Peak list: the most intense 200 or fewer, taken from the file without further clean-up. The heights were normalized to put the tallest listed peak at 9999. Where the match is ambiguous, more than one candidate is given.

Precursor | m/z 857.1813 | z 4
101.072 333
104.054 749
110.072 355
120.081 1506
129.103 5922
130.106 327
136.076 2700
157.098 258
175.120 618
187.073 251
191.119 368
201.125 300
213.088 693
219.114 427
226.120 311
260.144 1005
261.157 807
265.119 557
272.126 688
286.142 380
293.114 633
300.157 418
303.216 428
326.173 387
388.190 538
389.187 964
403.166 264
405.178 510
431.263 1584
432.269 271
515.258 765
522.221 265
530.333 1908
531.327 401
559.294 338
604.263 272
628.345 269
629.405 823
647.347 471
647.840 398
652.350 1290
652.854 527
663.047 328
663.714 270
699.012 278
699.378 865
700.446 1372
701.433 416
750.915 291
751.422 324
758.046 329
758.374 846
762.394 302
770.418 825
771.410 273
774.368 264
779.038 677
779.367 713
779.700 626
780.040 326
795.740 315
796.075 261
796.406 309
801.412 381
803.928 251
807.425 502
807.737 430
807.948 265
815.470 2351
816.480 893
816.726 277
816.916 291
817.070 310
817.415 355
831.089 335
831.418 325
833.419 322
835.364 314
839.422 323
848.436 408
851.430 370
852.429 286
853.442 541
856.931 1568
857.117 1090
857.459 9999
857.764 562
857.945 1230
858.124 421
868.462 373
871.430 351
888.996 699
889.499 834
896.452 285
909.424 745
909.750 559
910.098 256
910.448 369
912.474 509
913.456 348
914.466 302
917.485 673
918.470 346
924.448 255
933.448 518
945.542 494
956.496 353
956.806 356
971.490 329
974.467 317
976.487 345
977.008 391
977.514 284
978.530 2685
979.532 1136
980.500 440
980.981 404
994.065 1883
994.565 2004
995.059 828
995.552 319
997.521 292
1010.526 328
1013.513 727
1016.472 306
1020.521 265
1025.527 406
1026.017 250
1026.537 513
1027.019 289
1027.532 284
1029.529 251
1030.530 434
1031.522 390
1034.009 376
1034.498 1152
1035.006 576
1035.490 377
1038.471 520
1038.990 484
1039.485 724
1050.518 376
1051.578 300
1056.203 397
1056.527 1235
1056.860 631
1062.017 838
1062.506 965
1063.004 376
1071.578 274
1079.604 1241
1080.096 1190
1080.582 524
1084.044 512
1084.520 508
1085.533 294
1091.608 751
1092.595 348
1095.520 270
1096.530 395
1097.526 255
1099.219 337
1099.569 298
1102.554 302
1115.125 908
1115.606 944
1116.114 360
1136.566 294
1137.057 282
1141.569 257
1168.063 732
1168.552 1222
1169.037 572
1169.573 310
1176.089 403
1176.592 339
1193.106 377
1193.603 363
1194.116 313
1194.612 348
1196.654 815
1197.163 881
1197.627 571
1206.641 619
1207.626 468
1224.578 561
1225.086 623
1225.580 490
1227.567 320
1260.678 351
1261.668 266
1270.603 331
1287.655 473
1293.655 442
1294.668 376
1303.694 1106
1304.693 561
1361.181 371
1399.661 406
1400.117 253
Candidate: MKEGIFFGEGMKFVKDDYPDIYDAVVGLNK
P(correct): 0.99
Modified residues: none
Monoisotopic mass: 3424.6723 Da
Precursor mass error: +6.9 ppm
Backbone bonds with an ion: 19 of 29
From protein: Carboxymuconolactone decarboxylase-like domain-containing protein (MMP1156, Q6LY37)
Position in protein: 1-30
Precursor neutral mass: 3424.696 Da
Residues the ladder does not order: M1-K2, G4-I5, K12-V14, K15-Y18, G27-L28, N29-K30
Explained peaks: imm(M) (104.054) | imm(F) (120.081) | y1-H2O+ (129.103) | y1-H2O+ isotope (130.106) | imm(Y) (136.076) | b2+ (260.144) | y2+ (261.157) | int(DAV) (286.142) | int(EGI) (300.157) | int(PDI) (326.173) | b3+ (389.187) | y4+ (431.263) | y4+ isotope (432.269) | int(KDDY) (522.221) | y5+ (530.333) | b5+ (559.294) | int(PDIYD) (604.263) | y6+ (629.405) | y12++ (652.350) | y12++ isotope (652.854) | y7+ (700.446) | b20+++ (779.038) | b20+++ isotope (779.367) | b20+++ 2nd isotope (779.700) | b20+++ 3rd isotope (780.040) | b14++ (801.412) | y8+ (815.470) | y8+ isotope (816.480) | b21+++ (816.726) | y22+++ (839.422) | b7+ (853.442) | b23+++ (909.424) | b8+ (910.448) | y9+ (978.530) | y9+ isotope (979.532) | y18-H2O++ (1027.019) | b9+ (1039.485) | y28+++ (1056.203) | b18++ (1062.017) | y10+ (1091.608) | b10+ (1096.530) | b10+ isotope (1097.526) | b20++ (1168.063) | y11+ (1206.641) | b21++ (1224.578) | b21++ isotope (1225.086) | b21++ 2nd isotope (1225.580) | b11+ (1227.567) | y12+ (1303.694) | y12+ isotope (1304.693)

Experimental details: Species listed for the study: Nitratidesulfovibrio vulgaris str. Hildenborough and Methanococcus maripaludis S2. Experimental condition: material: whole cells; medium: CCMA medium, anaerobic, 37 °C; time: stationary phase. Protease: trypsin. Fragmentation by HCD; spectra measured on Orbitrap Exploris 480.